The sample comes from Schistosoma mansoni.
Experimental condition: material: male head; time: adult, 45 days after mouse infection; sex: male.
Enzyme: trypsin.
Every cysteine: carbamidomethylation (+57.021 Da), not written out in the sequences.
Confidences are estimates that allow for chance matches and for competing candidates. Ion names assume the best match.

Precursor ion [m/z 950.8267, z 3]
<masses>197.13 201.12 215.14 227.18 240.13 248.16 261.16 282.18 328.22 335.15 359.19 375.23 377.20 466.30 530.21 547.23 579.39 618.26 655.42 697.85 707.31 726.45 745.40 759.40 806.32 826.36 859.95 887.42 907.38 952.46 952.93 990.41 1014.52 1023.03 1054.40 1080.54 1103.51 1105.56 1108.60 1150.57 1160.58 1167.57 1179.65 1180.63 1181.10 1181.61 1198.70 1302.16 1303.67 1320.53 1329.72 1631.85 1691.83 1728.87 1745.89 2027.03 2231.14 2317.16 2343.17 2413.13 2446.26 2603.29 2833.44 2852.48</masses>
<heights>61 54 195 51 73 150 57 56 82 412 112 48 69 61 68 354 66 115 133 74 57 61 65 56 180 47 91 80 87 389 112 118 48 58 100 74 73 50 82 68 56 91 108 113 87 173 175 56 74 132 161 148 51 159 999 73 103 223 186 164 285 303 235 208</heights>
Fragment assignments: y2 at 248.16, y3-H2O at 359.19, y3 at 377.20, b13 2+ at 759.40, b18-NH3 2+ at 1014.52, b18 2+ at 1023.03, y10 at 1105.56, b21 2+ at 1181.10, b21 2+ isotope at 1181.61, b23 2+ at 1302.16, b11 at 1329.72, b14 at 1631.85, b15-NH3 at 1728.87, b15 at 1745.89, b18-H2O at 2027.03, b21-H2O at 2343.17, b23 at 2603.29
Possible peptides:
1. REQSVRPVTIYSTNNPTTNTTIETK [90%]
Modifications: none; Molecular formula: C120H200N36O44; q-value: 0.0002; Neutral mass: 2849.458 Da; Stretches of unproven order: R1-Y11, S12-T13, P16-T18, N19-T21, T24-K25